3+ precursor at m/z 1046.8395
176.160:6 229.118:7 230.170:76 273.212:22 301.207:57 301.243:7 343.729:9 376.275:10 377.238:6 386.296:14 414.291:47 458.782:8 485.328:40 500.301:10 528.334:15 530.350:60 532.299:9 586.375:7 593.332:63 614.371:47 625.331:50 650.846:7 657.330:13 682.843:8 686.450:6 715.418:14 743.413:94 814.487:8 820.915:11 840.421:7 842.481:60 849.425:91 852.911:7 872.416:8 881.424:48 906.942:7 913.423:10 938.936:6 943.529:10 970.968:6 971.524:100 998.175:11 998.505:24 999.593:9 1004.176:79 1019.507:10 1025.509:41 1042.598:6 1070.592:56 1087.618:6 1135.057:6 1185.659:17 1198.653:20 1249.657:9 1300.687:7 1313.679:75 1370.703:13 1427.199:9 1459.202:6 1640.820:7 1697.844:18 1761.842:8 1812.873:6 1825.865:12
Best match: [TMT6plex]-ALAEEVEVQDGPNEDGEM[Oxidation]FM[Oxidation]RPGK[TMT6plex], 99%
Formula: C127[13C]8H214N32[15N]2O47S2
Monoisotopic mass: 3137.5051 Da
Bonds covered: 15 of 23
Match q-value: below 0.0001
Protein match: Cytochrome c1, heme protein, mitochondrial (CYC1, A0A9L0R7C9)
Peaks accounted for: 376.28: y1 | 530.35: y3 | 686.45: y4 | 343.73: y4++ | 657.33: y9++ | 913.42: y14++ | 301.21: b1 | 414.29: b2 | 485.33: b3 | 614.37: b4 | 743.41: b5 | 842.48: b6 | 971.52: b7 | 1070.59: b8 | 1198.65: b9 | 1313.68: b10 | 1370.70: b11 | 1825.87: b15 | 1249.66: y9-CH4SO | 625.33: y9-CH4SO++ | 1761.84: y14-CH4SO | 881.42: y14-CH4SO++ | 273.21: a1 | 386.30: a2 | 586.38: a4 | 715.42: a5 | 814.49: a6 | 943.53: a7 | 1042.60: a8 | 1025.51: precursor-CH4SO+++ | 229.12: internal EV | 230.17: tag ion

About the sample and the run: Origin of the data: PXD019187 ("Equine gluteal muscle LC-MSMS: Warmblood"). Sample from Equus caballus. Experimental condition: strain: Warmblood; material: gluteus medius muscle; mixed groups: myofibrillar myopathy and control horses in one TMT10 set; extract: RIPA buffer protein extract, tryptic peptides. The proteins underwent trypsin digestion. MS/MS acquired on Q Exactive HF.